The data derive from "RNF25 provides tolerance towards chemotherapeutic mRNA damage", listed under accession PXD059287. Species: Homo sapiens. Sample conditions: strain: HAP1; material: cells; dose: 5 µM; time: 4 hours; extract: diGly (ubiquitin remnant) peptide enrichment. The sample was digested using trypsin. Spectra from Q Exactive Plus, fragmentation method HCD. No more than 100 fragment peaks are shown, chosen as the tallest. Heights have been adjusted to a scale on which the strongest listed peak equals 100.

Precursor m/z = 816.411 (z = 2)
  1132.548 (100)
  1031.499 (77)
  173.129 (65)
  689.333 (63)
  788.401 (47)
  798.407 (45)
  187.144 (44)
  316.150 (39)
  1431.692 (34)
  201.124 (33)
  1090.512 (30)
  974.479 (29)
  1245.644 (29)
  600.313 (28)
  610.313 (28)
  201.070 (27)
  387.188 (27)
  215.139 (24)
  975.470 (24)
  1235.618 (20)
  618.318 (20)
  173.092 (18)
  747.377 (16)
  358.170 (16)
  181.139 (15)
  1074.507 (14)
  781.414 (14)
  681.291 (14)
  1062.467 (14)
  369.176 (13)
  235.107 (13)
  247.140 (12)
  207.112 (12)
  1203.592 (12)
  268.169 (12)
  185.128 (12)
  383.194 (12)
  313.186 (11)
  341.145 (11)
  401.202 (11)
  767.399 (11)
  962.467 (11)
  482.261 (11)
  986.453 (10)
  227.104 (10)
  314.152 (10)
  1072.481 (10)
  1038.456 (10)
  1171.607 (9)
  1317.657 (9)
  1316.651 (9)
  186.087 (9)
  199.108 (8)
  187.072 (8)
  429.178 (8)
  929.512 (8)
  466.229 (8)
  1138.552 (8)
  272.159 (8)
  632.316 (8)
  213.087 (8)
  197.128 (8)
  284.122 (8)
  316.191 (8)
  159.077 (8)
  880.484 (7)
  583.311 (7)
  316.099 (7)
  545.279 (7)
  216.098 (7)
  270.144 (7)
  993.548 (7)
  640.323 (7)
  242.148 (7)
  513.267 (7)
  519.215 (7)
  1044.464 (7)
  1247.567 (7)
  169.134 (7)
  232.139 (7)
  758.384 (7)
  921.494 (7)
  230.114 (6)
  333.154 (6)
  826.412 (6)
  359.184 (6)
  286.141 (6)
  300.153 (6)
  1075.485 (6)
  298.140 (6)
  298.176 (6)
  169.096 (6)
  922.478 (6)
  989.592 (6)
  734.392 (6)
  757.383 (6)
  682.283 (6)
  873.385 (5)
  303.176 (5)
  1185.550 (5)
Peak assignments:
* 181.139 = y1
* 545.279 = y4
* 632.316 = y5
* 689.333 = y6
* 788.401 = y7
* 974.479 = y8
* 1031.499 = y9
* 1132.548 = y10
* 1245.644 = y11
* 1431.692 = y13
* 201.124 = b2
* 316.150 = b3
* 387.188 = b4
* 757.383 = y14-17^2+
* 298.140 = b3-18
* 369.176 = b4-18
* 482.261 = b5-18
* 583.311 = b6-18
* 640.323 = b7-18
* 826.412 = b8-18
* 173.129 = a2
* 159.077 = int(TG)
* 185.128 = int(AL)
* 187.072 = int(DA)
* 187.144 = int(LT-28)
* 197.128 = int(LT-18)
* 215.139 = int(LT)
* 272.159 = int(LTG)
* 286.141 = int(VDA)
* 300.153 = int(DAL)
* 401.202 = int(DALT)
Top candidate: TVDALTGWVGSSNYR(+6.02) - 99%
PTMs: a heavy SILAC label on R15 | Formula: C65[13C]6H108N20O24 | Theoretical neutral mass: 1630.8047 Da | Matched intensity: 50% | Bonds covered: 11 of 14 | Taxon: Homo sapiens | Residues the ladder does not order: T1-V2, S12-Y14